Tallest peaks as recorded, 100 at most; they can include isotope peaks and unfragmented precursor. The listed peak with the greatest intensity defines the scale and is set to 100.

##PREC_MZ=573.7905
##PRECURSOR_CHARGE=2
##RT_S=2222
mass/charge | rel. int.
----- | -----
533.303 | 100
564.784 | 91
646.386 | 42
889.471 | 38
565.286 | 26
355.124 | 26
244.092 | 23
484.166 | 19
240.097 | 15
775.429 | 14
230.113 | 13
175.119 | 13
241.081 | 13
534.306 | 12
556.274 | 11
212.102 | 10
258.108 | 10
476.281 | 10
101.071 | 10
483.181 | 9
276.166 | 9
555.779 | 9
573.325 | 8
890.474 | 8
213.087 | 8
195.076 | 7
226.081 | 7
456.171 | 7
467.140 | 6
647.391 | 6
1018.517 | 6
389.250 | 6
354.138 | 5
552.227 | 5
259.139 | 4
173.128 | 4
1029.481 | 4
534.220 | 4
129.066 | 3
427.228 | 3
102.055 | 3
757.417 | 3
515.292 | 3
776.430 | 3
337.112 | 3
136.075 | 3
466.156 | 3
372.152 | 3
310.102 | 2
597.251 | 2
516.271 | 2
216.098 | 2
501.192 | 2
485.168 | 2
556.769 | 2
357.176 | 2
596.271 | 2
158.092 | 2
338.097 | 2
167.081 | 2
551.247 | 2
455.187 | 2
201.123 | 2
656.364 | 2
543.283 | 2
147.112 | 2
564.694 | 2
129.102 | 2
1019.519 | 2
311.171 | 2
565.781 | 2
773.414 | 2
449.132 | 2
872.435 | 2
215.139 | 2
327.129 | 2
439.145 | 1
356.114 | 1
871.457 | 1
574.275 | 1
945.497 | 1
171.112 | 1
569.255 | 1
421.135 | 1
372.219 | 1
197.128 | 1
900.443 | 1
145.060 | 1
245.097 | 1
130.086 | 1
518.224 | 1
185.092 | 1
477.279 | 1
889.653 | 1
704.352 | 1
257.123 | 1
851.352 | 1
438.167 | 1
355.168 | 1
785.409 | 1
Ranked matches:
1. QENEIGSITR [0.99]
PTMs: none
Elemental formula: C46H79N15O19
Explained intensity: 80%
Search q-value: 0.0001
Neutral mass: 1145.566 Da
Stretches of unproven order: none
Identified fragments:
| m/z | ion |
|---|---|
| 175.119 | y1 |
| 276.166 | y2 |
| 389.250 | y3 |
| 476.281 | y4 |
| 533.303 | y5 |
| 646.386 | y6 |
| 775.429 | y7 |
| 889.471 | y8 |
| 1018.517 | y9 |
| 258.108 | b2 |
| 372.152 | b3 |
| 501.192 | b4 |
| 158.092 | y1-NH3 |
| 259.139 | y2-NH3 |
| 372.219 | y3-NH3 |
| 515.292 | y5-H2O |
| 757.417 | y7-H2O |
| 871.457 | y8-H2O |
| 240.097 | b2-H2O |
| 241.081 | b2-NH3 |
| 354.138 | b3-H2O |
| 355.124 | b3-NH3 |
| 483.181 | b4-H2O |
| 484.166 | b4-NH3 |
| 596.271 | b5-H2O |
| 597.251 | b5-NH3 |
| 101.071 | a1 |
| 230.113 | a2 |
| 564.784 | parent-H2O²⁺ |
| 145.060 | internal GS |
| 171.112 | internal IG |
| 173.128 | internal SI-CO |
| 197.128 | internal IT-H2O |
| 201.123 | internal SI |
| 215.139 | internal IT |
| 216.098 | internal EN-CO |
| 226.081 | internal EN-H2O |
| 244.092 | internal EN |
| 357.176 | internal NEI |
| 102.055 | imm(E) |
| 245.097 | internal EN isotope |
| 485.168 | b4-NH3 isotope |
| 534.306 | y5 isotope |
| 565.286 | parent-H2O²⁺ isotope |
| 647.391 | y6 isotope |
| 776.430 | y7 isotope |
| 890.474 | y8 isotope |
| 1019.519 | y9 isotope |

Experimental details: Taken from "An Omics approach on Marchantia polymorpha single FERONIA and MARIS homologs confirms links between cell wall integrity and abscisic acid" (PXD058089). The biological material was derived from Marchantia polymorpha. Sample conditions: run type: fraction series; material: thallus with rhizoids; pooled conditions: Tak-1, Tak-2, Mpfer-1, Mpmri-1; extract: strong cation exchange fractionation; fraction: SCX fraction 5. Digestion protease: trypsin. The fragmentation method was HCD, and the measurements were made on Q Exactive Plus.